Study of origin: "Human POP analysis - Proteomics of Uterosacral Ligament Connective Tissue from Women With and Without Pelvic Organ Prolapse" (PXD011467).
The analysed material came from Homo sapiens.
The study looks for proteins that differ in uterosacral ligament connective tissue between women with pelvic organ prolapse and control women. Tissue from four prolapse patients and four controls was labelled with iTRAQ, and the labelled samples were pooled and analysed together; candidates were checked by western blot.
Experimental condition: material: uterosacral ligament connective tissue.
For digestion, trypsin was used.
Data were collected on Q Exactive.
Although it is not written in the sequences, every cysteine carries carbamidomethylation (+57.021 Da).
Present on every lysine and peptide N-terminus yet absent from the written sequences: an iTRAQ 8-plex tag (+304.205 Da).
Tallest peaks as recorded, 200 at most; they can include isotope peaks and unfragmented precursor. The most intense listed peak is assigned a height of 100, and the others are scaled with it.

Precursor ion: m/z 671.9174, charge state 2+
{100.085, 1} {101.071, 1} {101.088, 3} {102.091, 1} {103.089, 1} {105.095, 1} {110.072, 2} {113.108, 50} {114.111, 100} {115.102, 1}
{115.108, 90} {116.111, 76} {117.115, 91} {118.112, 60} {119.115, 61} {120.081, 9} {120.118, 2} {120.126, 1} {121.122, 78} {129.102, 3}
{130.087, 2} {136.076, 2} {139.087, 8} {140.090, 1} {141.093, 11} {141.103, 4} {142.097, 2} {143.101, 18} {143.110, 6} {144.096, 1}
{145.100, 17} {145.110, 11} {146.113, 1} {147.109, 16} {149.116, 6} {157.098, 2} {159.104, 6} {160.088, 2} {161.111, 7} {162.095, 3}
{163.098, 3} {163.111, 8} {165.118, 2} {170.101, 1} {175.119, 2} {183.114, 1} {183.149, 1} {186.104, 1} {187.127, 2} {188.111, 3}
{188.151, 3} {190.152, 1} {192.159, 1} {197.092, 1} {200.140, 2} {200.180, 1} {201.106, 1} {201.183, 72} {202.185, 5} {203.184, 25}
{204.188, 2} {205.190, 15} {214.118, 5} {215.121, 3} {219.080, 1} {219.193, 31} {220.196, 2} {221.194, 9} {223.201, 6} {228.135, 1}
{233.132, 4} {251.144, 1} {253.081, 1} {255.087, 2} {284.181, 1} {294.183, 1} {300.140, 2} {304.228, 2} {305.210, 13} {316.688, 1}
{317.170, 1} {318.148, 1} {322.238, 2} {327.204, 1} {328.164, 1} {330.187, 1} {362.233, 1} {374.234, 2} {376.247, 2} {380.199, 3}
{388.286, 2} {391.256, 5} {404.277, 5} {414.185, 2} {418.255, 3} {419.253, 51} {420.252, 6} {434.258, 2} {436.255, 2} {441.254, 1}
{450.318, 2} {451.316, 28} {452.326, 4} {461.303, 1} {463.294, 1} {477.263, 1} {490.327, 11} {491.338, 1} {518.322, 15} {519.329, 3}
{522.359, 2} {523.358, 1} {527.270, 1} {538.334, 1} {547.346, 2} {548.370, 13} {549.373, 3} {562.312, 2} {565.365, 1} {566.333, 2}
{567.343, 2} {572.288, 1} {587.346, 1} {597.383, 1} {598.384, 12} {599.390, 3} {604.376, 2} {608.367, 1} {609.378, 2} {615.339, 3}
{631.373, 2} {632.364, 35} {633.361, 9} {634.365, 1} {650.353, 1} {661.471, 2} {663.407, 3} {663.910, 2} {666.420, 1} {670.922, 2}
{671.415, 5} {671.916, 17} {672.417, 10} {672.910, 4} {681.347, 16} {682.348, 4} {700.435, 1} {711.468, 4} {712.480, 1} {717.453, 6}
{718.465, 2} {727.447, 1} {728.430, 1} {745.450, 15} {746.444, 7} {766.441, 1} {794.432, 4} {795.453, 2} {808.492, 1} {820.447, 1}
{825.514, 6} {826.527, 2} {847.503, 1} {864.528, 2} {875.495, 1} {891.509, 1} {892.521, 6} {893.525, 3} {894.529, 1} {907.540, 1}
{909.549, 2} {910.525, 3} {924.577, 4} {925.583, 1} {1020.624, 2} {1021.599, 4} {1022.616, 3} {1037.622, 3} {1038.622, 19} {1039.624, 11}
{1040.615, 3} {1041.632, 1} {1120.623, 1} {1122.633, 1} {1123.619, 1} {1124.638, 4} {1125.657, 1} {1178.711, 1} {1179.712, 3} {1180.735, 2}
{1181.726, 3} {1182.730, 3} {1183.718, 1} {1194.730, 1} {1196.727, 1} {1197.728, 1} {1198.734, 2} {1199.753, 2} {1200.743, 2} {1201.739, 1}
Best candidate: AAANIFK
Assignment confidence: 95%
Mods: only the fixed ones
Calculated monoisotopic mass: 1341.8230 Da
Precursor error: -2.0 ppm
Matched intensity: 55%
Bond coverage: 5 of 6
Species: Homo sapiens
Measured neutral mass: 1341.820 Da
Termini: one end was not made by the enzyme
Peak assignments:
reporter 113.108
reporter 114.111
reporter 115.102
reporter 115.108
reporter 116.111
reporter 117.115
reporter 118.112
reporter 119.115
reporter 120.118
reporter 121.122
whole tag 305.210
b1 376.247
y1 451.316
a3 490.327
b3 518.322
b3 M+1 519.329
y2 598.384
y2 M+1 599.390
b4-NH3 615.339
b4 632.364
prec-NH3++ 663.407
prec-NH3++ M+1 663.910
prec++ 671.916
prec++ M+1 672.417
y3 711.468
a5 717.453
b5 745.450
y4 825.514
b6-NH3 875.495
b6 892.521
b6 M+1 893.525
b6 M+2 894.529